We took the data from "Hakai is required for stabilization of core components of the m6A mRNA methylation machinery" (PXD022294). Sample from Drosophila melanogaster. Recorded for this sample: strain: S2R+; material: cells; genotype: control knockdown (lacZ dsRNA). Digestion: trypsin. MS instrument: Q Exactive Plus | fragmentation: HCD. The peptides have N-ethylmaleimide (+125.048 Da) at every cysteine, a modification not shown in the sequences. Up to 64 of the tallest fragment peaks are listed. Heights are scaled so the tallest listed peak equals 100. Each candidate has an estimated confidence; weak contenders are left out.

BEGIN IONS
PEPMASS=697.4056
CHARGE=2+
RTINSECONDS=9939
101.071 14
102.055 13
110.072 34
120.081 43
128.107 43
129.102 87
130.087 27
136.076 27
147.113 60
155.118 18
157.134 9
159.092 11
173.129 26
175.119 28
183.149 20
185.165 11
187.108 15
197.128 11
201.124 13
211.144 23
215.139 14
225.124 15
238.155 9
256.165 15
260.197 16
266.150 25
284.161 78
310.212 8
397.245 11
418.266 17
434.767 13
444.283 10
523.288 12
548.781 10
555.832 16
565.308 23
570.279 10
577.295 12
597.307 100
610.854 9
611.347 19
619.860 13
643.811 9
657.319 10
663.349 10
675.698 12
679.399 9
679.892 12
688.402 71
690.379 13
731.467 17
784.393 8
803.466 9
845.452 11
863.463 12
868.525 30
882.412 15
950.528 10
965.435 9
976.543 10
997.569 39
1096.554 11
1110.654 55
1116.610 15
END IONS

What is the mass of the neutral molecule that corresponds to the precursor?
Take the m/z, subtract 1.00728, multiply what remains by 2, and you get 1392.797 Da.

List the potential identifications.
#1 (+42.01)-LQIEHTVISAIK (strong, 85%)
#2 anything else (very weak, 15%)

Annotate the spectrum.
101.071: imm(Q), 102.055: imm(E), 110.072: imm(H), 128.107: a(1), 129.102: y(1)-H2O, 130.087: y(1)-NH3, 147.113: y(1), 173.129: internal TV-CO, 201.124: internal TV, 256.165: a(2), 260.197: y(2), 266.150: b(2)-H2O, 284.161: b(2), 397.245: b(3), 418.266: y(4), 434.767: y(8)++, 523.288: b(9)-H2O++, 555.832: y(10)++, 610.854: y(11)-H2O++, 611.347: y(11)-NH3++, 619.860: y(11)++, 663.349: b(5), 688.402: precursor-H2O++, 731.467: y(7), 845.452: b(7)-H2O, 863.463: b(7), 868.525: y(8), 976.543: b(8), 997.569: y(9), 1110.654: y(10), 1116.610: b(10)-H2O

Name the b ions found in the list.
b2, b3, b5, b7 and b8.

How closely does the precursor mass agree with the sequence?
The calculated value is m/z 697.4061, and the resulting error is -0.7 ppm.